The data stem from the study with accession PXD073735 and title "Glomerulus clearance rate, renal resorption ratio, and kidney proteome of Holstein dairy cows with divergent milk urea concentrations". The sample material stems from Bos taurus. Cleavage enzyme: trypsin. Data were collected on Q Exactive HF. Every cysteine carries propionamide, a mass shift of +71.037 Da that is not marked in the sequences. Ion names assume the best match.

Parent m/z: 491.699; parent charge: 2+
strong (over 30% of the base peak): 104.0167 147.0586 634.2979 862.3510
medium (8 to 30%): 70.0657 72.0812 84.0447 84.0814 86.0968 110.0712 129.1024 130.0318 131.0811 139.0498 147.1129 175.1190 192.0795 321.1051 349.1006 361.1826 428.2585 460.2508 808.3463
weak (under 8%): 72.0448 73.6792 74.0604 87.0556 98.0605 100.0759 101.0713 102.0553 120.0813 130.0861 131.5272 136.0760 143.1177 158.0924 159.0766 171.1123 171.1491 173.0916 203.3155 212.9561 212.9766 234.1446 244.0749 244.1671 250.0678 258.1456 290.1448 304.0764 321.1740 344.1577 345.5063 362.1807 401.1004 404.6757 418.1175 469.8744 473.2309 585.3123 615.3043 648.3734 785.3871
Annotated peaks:
y1	175.1190
y2	290.1448
y3	361.1826
y4	460.2508
y5	634.2979
y6	808.3463
y6^2	404.6757
b2	349.1006
y1-17	158.0924
y3-17	344.1577
a1	147.0586
a2	321.1051
imm V	72.0812
Suggested sequence: CCCVADR
Match confidence: high, 99%
Bonds covered: 6 of 6
Protein: Succinate dehydrogenase [ubiquinone] flavoprotein subunit, mitochondrial (SDHA, P31039)
Organism: Bos taurus
Precursor neutral mass: 981.383 Da
Residues the ladder does not order: none